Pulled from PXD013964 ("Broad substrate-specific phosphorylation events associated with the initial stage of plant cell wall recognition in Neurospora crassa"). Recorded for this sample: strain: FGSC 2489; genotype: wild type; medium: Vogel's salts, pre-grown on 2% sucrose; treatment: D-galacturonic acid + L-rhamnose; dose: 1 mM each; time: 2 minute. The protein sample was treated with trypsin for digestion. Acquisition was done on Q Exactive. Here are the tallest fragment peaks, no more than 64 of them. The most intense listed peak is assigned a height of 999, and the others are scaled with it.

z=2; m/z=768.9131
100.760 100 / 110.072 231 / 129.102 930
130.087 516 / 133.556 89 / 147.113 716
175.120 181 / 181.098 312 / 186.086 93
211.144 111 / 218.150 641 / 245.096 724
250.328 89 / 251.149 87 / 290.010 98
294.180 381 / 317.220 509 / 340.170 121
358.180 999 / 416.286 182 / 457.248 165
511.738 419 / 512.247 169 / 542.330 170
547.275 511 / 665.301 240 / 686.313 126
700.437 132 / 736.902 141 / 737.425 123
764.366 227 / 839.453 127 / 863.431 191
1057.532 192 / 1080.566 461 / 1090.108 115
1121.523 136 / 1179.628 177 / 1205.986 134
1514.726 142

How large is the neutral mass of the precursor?
1535.812 Da, calculated as (m/z − 1.00728) × 2.

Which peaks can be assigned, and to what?
147.113 y1 +K
218.150 y2 +A
317.220 y3 +V
416.286 y4 +V
700.437 y8
1080.566 y12
245.096 b2 +M[Oxidation]P
358.180 b3 +L
457.248 b4 +V
511.738 b11++
129.102 y1-H2O
130.087 y1-NH3
181.098 b2-CH4SO
294.180 b3-CH4SO
340.170 b3-H2O
186.086 internal GAG
211.144 internal PL
110.072 imm. H

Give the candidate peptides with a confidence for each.
M[Oxidation]PLVGGHEGAGVVVAK, probability 0.99

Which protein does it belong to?
Alcohol dehydrogenase 1 (adh-1, Q9P6C8), residues 64 to 79.

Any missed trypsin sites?
The peptide contains none.

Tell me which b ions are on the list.
b2, b3, b4 and b11.

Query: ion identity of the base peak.
Ion: b3. m/z: 358.180. Corresponds to the first 3 residues (MPL), charge 1+.